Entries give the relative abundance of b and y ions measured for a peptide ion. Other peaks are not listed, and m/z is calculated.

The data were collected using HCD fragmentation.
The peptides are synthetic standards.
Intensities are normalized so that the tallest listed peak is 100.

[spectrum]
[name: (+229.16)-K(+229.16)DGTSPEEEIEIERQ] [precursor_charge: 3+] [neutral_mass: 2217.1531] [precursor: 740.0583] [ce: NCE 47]
Peak m/z	int	assignment
147.076	31	y1
294.218	12	b1++
303.178	48	y2
351.731	100	b2++
380.242	20	b3++
430.766	25	b4++
432.220	8	y3
474.282	43	b5++
522.808	4	b6++
545.304	43	y4
587.329	51	b7++
587.428	14	b1
651.851	57	b8++
674.347	12	y5
702.455	22	b2
716.372	40	b9++
759.477	7	b3
787.431	18	y6
860.524	7	b4
916.473	14	y7
947.556	7	b5
1045.516	10	y8
1174.559	7	y9
1271.611	7	y10
1358.643	5	y11

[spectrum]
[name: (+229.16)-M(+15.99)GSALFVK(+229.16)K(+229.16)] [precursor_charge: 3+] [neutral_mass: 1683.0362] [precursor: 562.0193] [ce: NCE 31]
Peak m/z	int	assignment
367.270	13	y2++
376.276	26	y1
377.206	17	b1
416.805	22	y3++
490.339	26	y4++
546.881	9	y5++
582.399	26	y6++
592.296	9	b4
625.915	13	y7++
654.426	100	y8++
705.380	13	b5
832.602	9	y3
852.449	9	b6
979.670	9	y4

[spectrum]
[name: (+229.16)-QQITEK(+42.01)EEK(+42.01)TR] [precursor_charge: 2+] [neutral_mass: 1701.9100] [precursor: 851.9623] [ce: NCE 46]
Peak m/z	int	assignment
175.119	72	y1
276.167	15	y2
358.229	100	b1
446.272	17	y3
486.287	57	b2
575.315	9	y4
599.371	13	b3
700.419	8	b4
704.357	2	y5
829.462	7	b5
874.463	4	y6
999.567	2	b6
1003.505	1	y7
1104.553	1	y8

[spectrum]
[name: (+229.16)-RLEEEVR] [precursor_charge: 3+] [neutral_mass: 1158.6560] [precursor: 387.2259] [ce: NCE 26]
Peak m/z	int	assignment
175.119	51	y1
193.639	12	b1++
274.187	62	y2
314.703	11	b3++
379.224	18	b4++
403.230	19	y3
443.745	100	b5++
493.279	22	b6++
532.273	30	y4
661.315	9	y5
774.399	6	y6
886.483	4	b5

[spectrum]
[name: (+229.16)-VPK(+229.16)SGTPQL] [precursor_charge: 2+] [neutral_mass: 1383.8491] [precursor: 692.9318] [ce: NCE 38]
Peak m/z	int	assignment
260.160	7	y2
329.239	100	b1
357.213	40	y3
426.291	1	b2
435.794	7	b4++
458.261	2	y4
464.305	13	b5++
514.829	56	b6++
528.816	6	y8++
563.355	3	b7++
627.385	45	b8++
783.549	3	b3
927.603	6	b5
959.572	3	y7
1028.651	16	b6
1056.625	81	y8

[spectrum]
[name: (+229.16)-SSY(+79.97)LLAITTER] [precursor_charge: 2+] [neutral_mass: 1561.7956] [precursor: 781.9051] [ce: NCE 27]
Peak m/z	int	assignment
175.119	100	y1
304.162	11	y2
317.202	63	b1
405.209	21	y3
506.257	82	y4
619.341	48	y5
690.378	43	y6
803.462	19	y7
873.432	44	b5
944.469	75	b6
1057.553	67	b7
1159.576	12	y9
1246.608	26	y10
1388.691	28	b10